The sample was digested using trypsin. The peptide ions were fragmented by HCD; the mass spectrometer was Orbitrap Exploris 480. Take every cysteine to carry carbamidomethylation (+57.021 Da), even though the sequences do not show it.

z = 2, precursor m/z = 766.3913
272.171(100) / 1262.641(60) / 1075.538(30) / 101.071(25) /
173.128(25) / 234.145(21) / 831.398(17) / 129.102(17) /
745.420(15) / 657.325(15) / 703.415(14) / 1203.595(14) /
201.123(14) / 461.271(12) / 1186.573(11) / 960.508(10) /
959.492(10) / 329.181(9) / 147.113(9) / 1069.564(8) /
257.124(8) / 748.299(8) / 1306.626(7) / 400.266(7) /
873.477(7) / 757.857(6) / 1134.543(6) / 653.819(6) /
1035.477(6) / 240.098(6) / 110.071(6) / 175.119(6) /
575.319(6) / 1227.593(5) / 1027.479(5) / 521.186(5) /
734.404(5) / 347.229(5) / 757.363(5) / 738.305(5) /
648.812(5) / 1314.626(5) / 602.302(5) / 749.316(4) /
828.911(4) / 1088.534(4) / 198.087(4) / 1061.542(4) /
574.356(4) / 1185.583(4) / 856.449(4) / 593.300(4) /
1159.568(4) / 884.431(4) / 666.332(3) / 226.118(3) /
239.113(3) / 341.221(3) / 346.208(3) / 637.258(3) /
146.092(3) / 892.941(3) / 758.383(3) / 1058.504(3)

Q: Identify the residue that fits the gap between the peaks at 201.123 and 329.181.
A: The interval measures 128.058 and matches glutamine (Q), residue mass 128.059.

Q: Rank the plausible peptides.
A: {"SLQQN[+0.9840]SQGNINISK": "confident"}

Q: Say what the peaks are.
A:
- imm. Q, 101.071
- y1-18, 129.102
- y1, 147.113
- a2, 173.128
- b2, 201.123
- y2, 234.145
- b3, 329.181
- internal-INI, 341.221
- y3, 347.229
- y4, 461.271
- y5, 574.356
- y11-18^2, 593.300
- y11^2, 602.302
- y12-18^2, 657.325
- y12^2, 666.332
- y7, 745.420
- y8-17, 856.449
- y8, 873.477
- y9, 960.508
- y10-17, 1058.504
- y10, 1075.538
- y11-18, 1185.583
- y11-17, 1186.573
- y11, 1203.595
- y12-17, 1314.626

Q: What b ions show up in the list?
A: b2 and b3.

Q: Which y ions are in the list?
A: y1, y2, y3, y4, y5, y7, y8, y9, y10, y11 and y12.

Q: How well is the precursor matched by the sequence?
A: Compared with the calculated m/z (766.3892), the error amounts to +2.8 ppm.

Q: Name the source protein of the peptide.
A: Putative lipoprotein YiaD (yiaD_1, A0A6N2QWG1, Bacteroides intestinalis), residues 93 to 106 (other genes whose proteins hold it: 6).